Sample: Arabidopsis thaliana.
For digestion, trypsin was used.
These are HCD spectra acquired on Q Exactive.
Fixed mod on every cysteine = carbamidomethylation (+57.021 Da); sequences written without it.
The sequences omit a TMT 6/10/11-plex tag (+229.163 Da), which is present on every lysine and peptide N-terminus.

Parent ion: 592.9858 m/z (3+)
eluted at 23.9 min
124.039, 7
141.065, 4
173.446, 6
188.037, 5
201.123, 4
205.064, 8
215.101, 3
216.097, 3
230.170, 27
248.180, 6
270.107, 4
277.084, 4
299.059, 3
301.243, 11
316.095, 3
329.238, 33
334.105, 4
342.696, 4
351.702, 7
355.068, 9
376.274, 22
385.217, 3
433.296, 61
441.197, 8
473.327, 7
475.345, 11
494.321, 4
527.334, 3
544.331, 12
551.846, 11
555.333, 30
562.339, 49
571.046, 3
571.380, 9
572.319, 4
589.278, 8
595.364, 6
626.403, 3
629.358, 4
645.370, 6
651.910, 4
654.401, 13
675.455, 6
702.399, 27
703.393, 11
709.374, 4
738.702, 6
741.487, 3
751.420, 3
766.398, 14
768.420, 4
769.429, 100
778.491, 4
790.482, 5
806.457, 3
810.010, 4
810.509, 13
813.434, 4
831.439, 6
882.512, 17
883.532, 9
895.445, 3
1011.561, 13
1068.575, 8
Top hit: VPEVDLEGM[Oxidation]EGK
Reliability: 99%
Alternatives: none found
Formula: C71[13C]8H131N15[15N]2O26S | Matched intensity: 70% | Bonds covered: 10 of 11 | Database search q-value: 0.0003 | Measured neutral mass: 1775.936 Da | Stretches of unproven order: P2-E3
Annotated peaks:
y1: 376.27
y2: 433.30
y3: 562.34
y4: 709.37
y5: 766.40
y6: 895.45
b1: 329.24
b3: 555.33
b4: 654.40
b5: 769.43
b6: 882.51
b7: 1011.56
b8: 1068.58
y3-H2O: 544.33
y5-CH4SO: 702.40
y6-CH4SO: 831.44
b5-H2O: 751.42
a1: 301.24
a3: 527.33
a4: 626.40
internal GM[Oxidation]: 205.06
internal VD: 215.10
internal M[Oxidation]E: 277.08
internal EGM[Oxidation]-H2O: 316.10
internal EGM[Oxidation]: 334.11
internal PEVD: 441.20
intact tag: 230.17